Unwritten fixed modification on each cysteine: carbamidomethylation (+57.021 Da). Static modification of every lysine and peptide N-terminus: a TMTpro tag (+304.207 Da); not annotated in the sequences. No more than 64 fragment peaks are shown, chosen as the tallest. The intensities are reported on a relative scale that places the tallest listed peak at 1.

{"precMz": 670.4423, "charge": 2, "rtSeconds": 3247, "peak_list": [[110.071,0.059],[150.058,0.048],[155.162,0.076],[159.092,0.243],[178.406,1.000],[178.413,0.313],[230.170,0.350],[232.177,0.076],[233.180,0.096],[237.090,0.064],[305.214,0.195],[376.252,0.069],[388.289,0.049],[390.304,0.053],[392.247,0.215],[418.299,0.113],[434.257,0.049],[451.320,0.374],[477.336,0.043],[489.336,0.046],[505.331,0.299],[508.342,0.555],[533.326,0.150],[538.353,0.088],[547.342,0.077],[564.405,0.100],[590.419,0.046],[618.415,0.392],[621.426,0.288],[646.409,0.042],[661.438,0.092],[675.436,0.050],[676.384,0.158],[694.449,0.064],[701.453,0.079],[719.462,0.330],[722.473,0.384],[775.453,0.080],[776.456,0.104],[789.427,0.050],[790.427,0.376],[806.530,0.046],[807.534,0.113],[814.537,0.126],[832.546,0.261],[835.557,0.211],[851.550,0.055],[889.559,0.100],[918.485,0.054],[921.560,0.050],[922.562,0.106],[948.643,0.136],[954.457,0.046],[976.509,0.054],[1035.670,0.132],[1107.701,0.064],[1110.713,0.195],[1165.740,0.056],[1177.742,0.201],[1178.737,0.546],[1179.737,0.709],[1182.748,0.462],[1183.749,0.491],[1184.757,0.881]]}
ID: SLLTLGK
Conf.: very high
Competing matches: none
Modified residues: only the fixed ones | Calculated monoisotopic mass: 1338.8732 Da | Precursor mass error: -2.3 ppm | Bond coverage: 6 of 6 | Measured neutral mass: 1338.870 Da | Residues whose order the peaks leave open: none
Peaks accounted for: 305.214 cleaved tag | 392.247 b1 | 451.320 y1 | 477.336 a2 | 505.331 b2 | 508.342 y2 | 590.419 a3 | 618.415 b3 | 621.426 y3 | 661.438 p-H2O++ | 701.453 b4-H2O | 719.462 b4 | 722.473 y4 | 814.537 b5-H2O | 832.546 b5 | 835.557 y5 | 948.643 y6

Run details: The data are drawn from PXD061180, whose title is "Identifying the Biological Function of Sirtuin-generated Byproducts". Sample species: Homo sapiens. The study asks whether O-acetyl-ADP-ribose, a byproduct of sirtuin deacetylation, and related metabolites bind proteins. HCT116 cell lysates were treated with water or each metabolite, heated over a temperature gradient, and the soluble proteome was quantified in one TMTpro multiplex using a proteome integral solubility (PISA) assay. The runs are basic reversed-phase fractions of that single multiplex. Conditions of this sample: strain: HCT116; material: cell lysate; extract: soluble fraction after 48-58 °C heat gradient; multiplexed treatments: water control, O-acetyl-ADP-ribose, ADP-ribose, nicotinamide, NAD, AMP (1 mM each). Digestion: trypsin. Instrument and fragmentation method: Orbitrap Fusion Lumos, HCD.